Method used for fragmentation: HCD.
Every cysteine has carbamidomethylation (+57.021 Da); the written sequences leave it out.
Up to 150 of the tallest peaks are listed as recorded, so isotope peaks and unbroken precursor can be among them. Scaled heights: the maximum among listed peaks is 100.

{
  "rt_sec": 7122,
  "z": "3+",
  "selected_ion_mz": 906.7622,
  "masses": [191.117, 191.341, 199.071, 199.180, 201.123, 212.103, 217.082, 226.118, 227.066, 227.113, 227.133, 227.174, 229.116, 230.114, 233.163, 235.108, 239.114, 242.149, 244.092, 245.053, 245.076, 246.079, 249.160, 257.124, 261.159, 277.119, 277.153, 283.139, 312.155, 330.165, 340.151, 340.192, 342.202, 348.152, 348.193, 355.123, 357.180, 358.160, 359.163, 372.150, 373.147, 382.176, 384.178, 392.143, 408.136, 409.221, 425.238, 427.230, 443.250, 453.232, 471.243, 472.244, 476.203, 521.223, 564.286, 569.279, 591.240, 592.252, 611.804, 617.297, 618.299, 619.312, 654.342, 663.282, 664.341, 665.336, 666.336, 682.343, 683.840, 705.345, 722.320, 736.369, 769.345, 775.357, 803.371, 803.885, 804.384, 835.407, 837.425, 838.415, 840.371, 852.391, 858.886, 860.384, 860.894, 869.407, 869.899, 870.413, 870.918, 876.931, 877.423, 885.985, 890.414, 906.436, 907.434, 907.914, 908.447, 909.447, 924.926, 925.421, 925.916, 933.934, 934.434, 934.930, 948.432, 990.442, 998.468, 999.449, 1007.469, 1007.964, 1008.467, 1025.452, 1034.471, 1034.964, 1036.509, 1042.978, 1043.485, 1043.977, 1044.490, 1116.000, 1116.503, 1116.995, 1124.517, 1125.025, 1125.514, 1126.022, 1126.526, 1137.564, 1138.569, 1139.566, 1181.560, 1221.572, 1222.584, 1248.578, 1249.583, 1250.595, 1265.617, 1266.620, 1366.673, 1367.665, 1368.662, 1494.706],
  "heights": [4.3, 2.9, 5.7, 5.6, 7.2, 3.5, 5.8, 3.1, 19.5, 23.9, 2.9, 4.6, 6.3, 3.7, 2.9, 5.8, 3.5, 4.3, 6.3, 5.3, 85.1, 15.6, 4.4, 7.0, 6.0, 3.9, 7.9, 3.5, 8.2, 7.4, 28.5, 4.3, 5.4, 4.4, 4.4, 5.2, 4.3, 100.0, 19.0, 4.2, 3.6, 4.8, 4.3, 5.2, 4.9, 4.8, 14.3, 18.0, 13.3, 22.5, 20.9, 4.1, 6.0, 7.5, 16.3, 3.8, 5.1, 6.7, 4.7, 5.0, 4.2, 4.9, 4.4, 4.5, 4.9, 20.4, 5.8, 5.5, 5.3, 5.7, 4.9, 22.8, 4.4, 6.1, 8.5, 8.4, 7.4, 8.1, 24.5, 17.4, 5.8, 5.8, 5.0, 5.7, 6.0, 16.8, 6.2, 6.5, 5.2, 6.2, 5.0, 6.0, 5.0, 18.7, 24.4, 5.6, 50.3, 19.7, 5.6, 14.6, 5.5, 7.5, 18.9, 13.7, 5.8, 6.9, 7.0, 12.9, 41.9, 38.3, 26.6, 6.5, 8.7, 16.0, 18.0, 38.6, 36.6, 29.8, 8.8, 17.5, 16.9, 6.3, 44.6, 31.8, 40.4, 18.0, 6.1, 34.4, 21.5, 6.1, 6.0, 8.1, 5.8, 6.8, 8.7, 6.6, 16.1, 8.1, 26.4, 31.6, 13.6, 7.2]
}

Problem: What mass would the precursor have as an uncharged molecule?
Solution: Using (m/z − 1.00728) × 3, the mass is 2717.265 Da.

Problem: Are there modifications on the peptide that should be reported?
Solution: No modification to report.

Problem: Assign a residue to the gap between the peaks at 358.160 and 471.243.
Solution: Peak-to-peak difference 113.083; matches leucine or isoleucine (L/I), residue mass 113.084.

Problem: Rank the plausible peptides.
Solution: {"EDLLYAFEDQQTQTQATATHSIAH": "secure"}

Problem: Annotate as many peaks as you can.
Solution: 227.113 = y2 | 340.192 = y3 | 427.230 = y4 | 564.286 = y5 | 665.336 = y6 | 736.369 = y7 | 837.425 = y8 | 908.447 = y9 | 1036.509 = y10 | 1137.564 = y11 | 569.279 = y11^2 | 1265.617 = y12 | 1366.673 = y13 | 683.840 = y13^2 | 1494.706 = y14 | 869.407 = y16^2 | 933.934 = y17^2 | 1007.469 = y18^2 | 1042.978 = y19^2 | 1124.517 = y20^2 | 245.076 = b2 | 358.160 = b3 | 471.243 = b4 | 705.345 = b6 | 409.221 = y4-H2O | 1248.578 = y12-NH3 | 803.371 = y15-NH3^2 | 924.926 = y17-H2O^2 | 925.421 = y17-NH3^2 | 998.468 = y18-H2O^2 | 1034.471 = y19-NH3^2 | 1116.000 = y20-NH3^2 | 227.066 = b2-H2O | 340.151 = b3-H2O | 453.232 = b4-H2O | 217.082 = a2 | 330.165 = a3 | 443.250 = a4 | 199.180 = internal LL-CO | 201.123 = internal SI | 212.103 = internal QT-H2O | 227.174 = internal LL | 229.116 = internal DL | 230.114 = internal QT | 235.108 = internal YA | 239.114 = internal TH | 244.092 = internal DQ | 249.160 = internal LY-CO | 257.124 = internal QQ | 277.119 = internal FE | 277.153 = internal LY | 342.202 = internal DLL | 348.152 = internal AFE | 348.193 = internal LYA | 372.150 = internal DQQ | 382.176 = internal YAF | 392.143 = internal FED | 246.079 = b2 isotope | 359.163 = b3 isotope | 472.244 = b4 isotope | 666.336 = y6 isotope | 909.447 = y9 isotope | 925.916 = y17-NH3^2 isotope | 1007.964 = y18^2 isotope | 1008.467 = y18^2 2nd isotope | 1034.964 = y19-NH3^2 isotope | 1043.485 = y19^2 isotope | 1116.503 = y20-NH3^2 isotope | 1125.025 = y20^2 isotope | 1138.569 = y11 isotope | 1139.566 = y11 2nd isotope | 1249.583 = y12-NH3 isotope | 1250.595 = y12-NH3 2nd isotope | 1266.620 = y12 isotope | 1367.665 = y13 isotope | 1368.662 = y13 2nd isotope

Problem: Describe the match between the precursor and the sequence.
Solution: By calculation the m/z is 906.7596, which means an error of +2.9 ppm.

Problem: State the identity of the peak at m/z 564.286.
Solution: m/z 564.286 is identified as y5, representing the last 5 residues (HSIAH), charge 1+.